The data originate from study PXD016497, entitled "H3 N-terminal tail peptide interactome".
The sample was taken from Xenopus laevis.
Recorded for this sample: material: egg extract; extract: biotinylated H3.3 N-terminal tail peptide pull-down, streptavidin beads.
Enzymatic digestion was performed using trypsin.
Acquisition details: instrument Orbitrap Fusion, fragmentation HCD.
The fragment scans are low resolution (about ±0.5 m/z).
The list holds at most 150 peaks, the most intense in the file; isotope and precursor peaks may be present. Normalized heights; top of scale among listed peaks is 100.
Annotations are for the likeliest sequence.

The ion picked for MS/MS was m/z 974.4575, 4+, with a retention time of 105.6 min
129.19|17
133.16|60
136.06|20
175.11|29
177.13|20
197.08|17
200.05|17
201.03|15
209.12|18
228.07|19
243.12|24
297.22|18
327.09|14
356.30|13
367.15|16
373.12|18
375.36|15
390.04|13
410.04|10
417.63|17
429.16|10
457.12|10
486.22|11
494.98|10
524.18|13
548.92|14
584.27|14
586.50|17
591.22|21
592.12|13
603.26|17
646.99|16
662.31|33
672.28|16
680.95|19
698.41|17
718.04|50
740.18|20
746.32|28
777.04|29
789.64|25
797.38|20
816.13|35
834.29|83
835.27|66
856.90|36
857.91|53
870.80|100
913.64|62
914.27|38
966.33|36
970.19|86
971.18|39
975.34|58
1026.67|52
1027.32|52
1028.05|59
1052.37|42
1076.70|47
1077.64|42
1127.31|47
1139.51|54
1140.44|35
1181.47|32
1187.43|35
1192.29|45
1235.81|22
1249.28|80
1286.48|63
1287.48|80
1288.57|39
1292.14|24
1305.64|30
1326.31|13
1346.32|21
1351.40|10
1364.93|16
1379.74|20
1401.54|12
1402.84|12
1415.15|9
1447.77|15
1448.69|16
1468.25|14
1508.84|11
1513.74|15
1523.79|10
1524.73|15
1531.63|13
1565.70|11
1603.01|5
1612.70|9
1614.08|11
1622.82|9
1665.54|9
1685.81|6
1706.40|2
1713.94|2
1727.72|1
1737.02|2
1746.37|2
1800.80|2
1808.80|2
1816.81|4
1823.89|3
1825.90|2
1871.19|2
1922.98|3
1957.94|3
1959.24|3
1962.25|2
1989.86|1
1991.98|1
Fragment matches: imm Y (136.06) | y1 (175.11) | b4²⁺ (177.13) | b2 (209.12) | b5 (410.04) | y8²⁺ (417.63) | y5 (591.22) | y6 (662.31) | b14²⁺ (698.41) | b21³⁺ (718.04) | y8 (834.29) | b17²⁺ (856.90) | b25³⁺ (870.80) | b18²⁺ (913.64) | b20²⁺ (1027.32) | y10 (1052.37) | b21²⁺ (1076.70) | b22²⁺ (1127.31) | y11 (1139.51) | y11 M+1 (1140.44) | y33³⁺ (1181.47) | y12 (1286.48) | y14 (1513.74) | b29²⁺ (1531.63) | y31-H2O²⁺ (1685.81) | y34²⁺ (1800.80) | b18 (1825.90)
Candidates, best first:
#1 HASGGPPTGRYDQATDTILNVTENIFSSMGDAGEMVR (0.99)
Formula: C163H256N48O59S2; Calculated mass: 3893.7949 Da; Order taken from the database: H1-A2, P6-A14, T15-T17, L19-N20, N24-I25, S28-M29, G30-D31, G33-V36